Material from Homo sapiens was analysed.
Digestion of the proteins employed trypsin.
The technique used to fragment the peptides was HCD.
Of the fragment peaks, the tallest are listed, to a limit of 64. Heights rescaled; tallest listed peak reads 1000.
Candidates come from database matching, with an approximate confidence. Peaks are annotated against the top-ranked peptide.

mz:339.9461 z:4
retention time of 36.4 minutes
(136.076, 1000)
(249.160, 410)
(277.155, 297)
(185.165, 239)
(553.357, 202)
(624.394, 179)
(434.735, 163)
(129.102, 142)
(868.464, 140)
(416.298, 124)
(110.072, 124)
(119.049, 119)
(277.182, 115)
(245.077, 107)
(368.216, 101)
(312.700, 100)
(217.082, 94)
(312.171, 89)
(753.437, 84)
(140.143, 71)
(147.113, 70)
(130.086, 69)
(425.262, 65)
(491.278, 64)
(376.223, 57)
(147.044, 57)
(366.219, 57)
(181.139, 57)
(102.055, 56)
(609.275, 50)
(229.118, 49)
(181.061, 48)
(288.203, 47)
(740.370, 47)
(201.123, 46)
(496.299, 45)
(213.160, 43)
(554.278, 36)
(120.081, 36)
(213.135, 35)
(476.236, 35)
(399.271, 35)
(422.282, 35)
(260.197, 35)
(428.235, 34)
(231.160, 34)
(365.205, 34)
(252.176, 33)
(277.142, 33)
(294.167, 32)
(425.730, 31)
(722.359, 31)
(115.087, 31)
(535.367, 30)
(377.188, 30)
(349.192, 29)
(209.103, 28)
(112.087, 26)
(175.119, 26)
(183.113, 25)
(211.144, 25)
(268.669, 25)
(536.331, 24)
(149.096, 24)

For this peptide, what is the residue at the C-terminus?
Lysine, K.

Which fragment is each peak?
y1 +K (147.113); y2 +I (260.197); y3 +R (416.298); y4 +H (553.357); y4++ (277.182); y5 +A (624.394); y5++ (312.700); y6 +E (753.437); y7 +D (868.464); y7++ (434.735); y8++ +I (491.278); b2 +YL (277.155); b3 +V (376.223); y1-H2O (129.102); y1-NH3 (130.086); y3-NH3 (399.271); y4-NH3 (536.331); y4-NH3++ (268.669); y6-H2O++ (368.216); y7-H2O++ (425.730); a2 (249.160); int LV-CO (185.165); int ID-CO (201.123); int AH (209.103); int LV (213.160); int DE-CO (217.082); int ID (229.118); int DE (245.077); int HR (294.167); int AHR (365.205); imm(E) (102.055); imm(H) (110.072); imm(R-NH3) (112.087); imm(Y) (136.076)

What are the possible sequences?
- YLVIDEAHRIK	very strong

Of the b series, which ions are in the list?
b2 and b3.

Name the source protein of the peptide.
SWI/SNF-related matrix-associated actin-dependent regulator of chromatin subfamily A member 5 (SMARCA5, O60264), residues 304 to 314 (shared; other genes: 1).

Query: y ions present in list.
y1, y2, y3, y4, y5, y6, y7 and y8.

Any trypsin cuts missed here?
Yes; the enzyme missed 1, after R9.